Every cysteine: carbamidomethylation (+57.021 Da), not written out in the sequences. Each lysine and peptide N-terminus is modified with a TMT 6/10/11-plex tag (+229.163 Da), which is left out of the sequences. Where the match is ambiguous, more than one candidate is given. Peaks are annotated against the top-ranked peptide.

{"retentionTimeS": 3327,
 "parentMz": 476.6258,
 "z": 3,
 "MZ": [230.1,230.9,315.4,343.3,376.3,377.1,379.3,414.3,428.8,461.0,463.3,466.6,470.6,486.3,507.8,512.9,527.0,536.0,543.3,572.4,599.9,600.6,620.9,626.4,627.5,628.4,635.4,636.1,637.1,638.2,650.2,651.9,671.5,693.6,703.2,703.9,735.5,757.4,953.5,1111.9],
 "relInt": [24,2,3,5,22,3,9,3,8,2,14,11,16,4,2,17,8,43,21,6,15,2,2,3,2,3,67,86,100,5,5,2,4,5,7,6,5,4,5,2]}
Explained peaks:
b2^2: 230.1
y1: 376.3
y1 iso1: 377.1
y5^2: 428.8
b7^2: 527.0
b3: 572.4
y3: 636.1
y4: 693.6
b4: 735.5
Potential peptides:
#1 TQLYGFLK - 0.65
#2 EQAAQVPVK - 0.10
Different peptides fit this precursor.
Neutral mass: 1426.856 Da

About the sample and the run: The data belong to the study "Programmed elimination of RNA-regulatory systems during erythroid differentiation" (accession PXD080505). The study's record names Homo sapiens and Mus musculus. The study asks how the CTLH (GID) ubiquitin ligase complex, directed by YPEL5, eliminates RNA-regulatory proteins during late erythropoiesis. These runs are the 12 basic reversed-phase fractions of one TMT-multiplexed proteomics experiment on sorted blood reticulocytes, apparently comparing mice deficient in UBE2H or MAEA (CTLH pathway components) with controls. The sample: material: sorted blood reticulocytes; method: TMT multiplexed, SPS-MS3 with FAIMS; fraction: BPRP fraction 05. Proteins were proteolysed with trypsin. The technique used to fragment the peptides was CID. Fragments were measured at unit resolution, so match them within 0.5 m/z.